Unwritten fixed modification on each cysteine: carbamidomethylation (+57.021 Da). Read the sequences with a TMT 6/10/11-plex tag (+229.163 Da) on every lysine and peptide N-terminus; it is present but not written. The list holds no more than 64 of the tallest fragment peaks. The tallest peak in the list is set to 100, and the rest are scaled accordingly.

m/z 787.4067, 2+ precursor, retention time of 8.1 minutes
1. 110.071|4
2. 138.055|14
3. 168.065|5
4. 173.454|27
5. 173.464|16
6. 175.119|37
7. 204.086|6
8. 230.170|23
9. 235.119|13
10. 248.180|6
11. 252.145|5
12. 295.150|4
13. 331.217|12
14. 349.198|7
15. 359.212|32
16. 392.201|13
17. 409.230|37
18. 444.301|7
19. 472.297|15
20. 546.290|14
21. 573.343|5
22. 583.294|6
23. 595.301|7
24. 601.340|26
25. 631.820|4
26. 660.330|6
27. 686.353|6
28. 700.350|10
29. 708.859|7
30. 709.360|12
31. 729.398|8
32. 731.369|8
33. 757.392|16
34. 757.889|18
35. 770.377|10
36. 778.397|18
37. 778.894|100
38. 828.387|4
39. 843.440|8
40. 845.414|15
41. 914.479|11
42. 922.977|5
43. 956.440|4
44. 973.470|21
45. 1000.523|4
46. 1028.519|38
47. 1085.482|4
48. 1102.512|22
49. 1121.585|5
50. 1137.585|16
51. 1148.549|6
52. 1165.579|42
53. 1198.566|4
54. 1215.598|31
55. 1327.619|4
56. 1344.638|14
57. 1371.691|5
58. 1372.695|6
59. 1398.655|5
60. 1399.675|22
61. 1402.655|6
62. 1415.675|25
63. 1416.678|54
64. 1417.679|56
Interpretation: ELEQNANHPHR, 0.99
Chemical formula: C63[13C]4H105N22[15N]O21 | Share of listed intensity explained: 63% | Bonds covered: 10 of 10 | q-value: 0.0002 | Observed mass: 1572.799 Da
Peak annotations: 778.894 = prec-NH3++; 1165.579 = b8; 1028.519 = b7; 409.230 = y3; 175.119 = y1; 359.212 = b1; 1215.598 = y10; 601.340 = b3; 230.170 = whole tag; 1102.512 = y9; 973.470 = y8; 778.397 = prec-H2O++; 1137.585 = a8; 845.414 = y7; 472.297 = b2; 546.290 = y4; 235.119 = internal HP; 392.201 = y3-NH3; 331.217 = a1; 914.479 = b6; 700.350 = b10++; 731.369 = y6; 729.398 = b4; 843.440 = b5; 444.301 = a2; 660.330 = y5; 583.294 = b8++; 1148.549 = b8-NH3; 573.343 = a3; 1085.482 = y9-NH3; 956.440 = y8-NH3; 828.387 = y7-NH3; 1000.523 = a7; 1198.566 = y10-NH3; 110.071 = H immonium; 295.150 = y2-NH3; 631.820 = b9++

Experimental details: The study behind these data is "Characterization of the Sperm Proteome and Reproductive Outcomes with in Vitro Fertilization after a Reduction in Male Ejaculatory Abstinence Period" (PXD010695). The sample derives from Homo sapiens. Sample details: material: sperm from semen; clinical group: normal. The protease here was trypsin. Run on Orbitrap Fusion, fragmented with HCD.